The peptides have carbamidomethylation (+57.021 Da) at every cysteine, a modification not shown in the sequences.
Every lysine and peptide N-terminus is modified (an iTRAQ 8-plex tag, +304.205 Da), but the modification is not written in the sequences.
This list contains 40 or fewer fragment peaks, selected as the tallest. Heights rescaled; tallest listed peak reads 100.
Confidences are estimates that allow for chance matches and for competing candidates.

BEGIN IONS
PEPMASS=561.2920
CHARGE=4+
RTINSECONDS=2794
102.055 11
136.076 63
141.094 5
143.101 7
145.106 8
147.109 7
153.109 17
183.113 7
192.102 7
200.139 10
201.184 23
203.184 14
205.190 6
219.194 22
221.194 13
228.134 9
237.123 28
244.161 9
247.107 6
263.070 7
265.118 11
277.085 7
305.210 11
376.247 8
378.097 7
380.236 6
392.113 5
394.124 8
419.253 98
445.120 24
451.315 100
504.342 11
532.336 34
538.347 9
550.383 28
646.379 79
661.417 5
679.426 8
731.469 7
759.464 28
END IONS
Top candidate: NINIYTYDDM(ox)EVK
How sure: almost certain, 99%
Modified residues: oxidation on M10; Elemental formula: C85[13C]14H156N22[15N]2O32S; Calculated monoisotopic mass: 2241.1449 Da; Precursor mass error: -2.7 ppm; Backbone bonds with an ion: 7 of 12; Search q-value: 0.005; Source protein: Stathmin-2 (Stmn2, P21818); Residues the ladder does not order: Y5-M10
Peak assignments: 102.055 imm. E | 136.076 imm. Y | 200.139 internal-IN-28 | 228.134 internal-IN | 237.123 internal-YT-28 | 247.107 internal-YT-18 | 263.070 internal-DM(ox) | 265.118 internal-YT | 277.085 internal-M(ox)E | 305.210 cleaved tag | 378.097 internal-DDM(ox) | 392.113 internal-DM(ox)E | 394.124 internal-YDD | 419.253 b1 | 451.315 y1 | 504.342 a2 | 532.336 b2 | 550.383 y2 | 646.379 b3 | 661.417 y3-18 | 679.426 y3 | 731.469 a4 | 759.464 b4

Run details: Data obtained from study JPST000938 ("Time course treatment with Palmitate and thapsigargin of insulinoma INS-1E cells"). The sample originates from Rattus rattus. Sample conditions: material: INS-1E insulinoma cells; strain: INS-1E. Digestion enzyme: trypsin. Spectra were acquired by HCD fragmentation; the instrument was LTQ Orbitrap Velos.